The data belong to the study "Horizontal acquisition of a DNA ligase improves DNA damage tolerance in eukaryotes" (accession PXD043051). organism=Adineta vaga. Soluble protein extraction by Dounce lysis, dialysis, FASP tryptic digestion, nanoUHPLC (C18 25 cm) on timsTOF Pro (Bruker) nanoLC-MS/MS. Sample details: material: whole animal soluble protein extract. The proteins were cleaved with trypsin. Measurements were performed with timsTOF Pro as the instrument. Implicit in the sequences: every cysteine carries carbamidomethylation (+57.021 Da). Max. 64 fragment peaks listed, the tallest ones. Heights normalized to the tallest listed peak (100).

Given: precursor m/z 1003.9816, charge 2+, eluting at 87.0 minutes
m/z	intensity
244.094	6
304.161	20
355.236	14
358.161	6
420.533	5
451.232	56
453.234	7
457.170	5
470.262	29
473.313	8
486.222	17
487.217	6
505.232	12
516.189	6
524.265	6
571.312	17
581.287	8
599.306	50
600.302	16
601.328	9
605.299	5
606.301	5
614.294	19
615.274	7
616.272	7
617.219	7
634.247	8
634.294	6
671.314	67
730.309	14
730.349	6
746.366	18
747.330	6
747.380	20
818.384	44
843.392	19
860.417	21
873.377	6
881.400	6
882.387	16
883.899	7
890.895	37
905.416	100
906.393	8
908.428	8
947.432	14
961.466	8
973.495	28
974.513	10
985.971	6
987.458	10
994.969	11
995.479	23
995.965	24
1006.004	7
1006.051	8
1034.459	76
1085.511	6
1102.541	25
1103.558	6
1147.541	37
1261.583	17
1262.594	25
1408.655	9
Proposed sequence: unknown
Measured neutral mass: 2005.949 Da